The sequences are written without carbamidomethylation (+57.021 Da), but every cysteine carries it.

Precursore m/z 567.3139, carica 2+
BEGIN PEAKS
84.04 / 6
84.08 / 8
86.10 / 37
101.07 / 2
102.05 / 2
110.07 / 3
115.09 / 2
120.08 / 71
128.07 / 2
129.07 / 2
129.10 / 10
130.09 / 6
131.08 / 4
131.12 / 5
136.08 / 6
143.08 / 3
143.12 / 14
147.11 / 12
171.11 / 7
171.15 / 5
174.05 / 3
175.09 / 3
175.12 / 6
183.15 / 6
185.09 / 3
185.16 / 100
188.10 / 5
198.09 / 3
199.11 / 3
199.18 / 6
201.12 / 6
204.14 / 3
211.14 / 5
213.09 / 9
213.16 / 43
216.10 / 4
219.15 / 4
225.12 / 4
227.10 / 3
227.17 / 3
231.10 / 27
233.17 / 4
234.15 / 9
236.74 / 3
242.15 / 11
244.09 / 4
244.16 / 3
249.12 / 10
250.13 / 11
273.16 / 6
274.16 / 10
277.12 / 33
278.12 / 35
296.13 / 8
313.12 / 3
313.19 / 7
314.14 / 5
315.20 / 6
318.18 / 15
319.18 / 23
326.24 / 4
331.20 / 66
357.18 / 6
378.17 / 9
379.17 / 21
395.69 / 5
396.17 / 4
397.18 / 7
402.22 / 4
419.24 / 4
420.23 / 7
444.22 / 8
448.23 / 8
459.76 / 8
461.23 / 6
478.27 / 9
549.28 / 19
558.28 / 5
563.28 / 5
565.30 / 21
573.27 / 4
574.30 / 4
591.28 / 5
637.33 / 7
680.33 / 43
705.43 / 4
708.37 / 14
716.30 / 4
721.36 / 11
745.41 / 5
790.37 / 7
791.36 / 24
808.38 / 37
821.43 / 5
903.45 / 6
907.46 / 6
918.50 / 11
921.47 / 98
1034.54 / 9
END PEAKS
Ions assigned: 147.11 (y1), 234.15 (y2), 331.20 (y3), 478.27 (y4), 565.30 (y5), 680.33 (y6), 808.38 (y7), 921.47 (y8), 461.23 (y8^2+), 1034.54 (y9), 213.16 (b2), 326.24 (b3), 129.10 (y1-H2O), 130.09 (y1-NH3), 313.19 (y3-H2O), 790.37 (y7-H2O), 791.36 (y7-NH3), 395.69 (y7-H2O^2+), 903.45 (y8-H2O), 185.16 (a2), 185.09 (int PS), 199.18 (int IL-CO), 216.10 (int QD-CO), 227.17 (int IL), 242.15 (int LQ), 244.09 (int QD), 357.18 (int LQD), 84.04 (immonium Q-NH3), 84.08 (immonium K-NH3), 86.10 (immonium L/I), 101.07 (immonium Q), 120.08 (immonium F)
Possible peptides:
1. VILQDSFPSK - high, 99%
Share of listed intensity explained: 57% | Backbone bonds with an ion: 9 of 9 | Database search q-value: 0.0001 | Protein match: Ubiquinol oxidase (KIW84_014830, A0A9D5BP38) | Protein positions: 48-57 | Protein's organism: Pisum sativum | Order taken from the database: none

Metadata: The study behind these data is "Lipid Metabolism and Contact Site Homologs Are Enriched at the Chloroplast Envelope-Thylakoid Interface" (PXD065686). The specimen is from Lathyrus oleraceus. Sample details: material: chloroplast membrane fraction; extract: sucrose gradient membrane fraction, in-gel tryptic digest. The digesting enzyme was trypsin. The experiment used Orbitrap Eclipse as its mass spectrometer.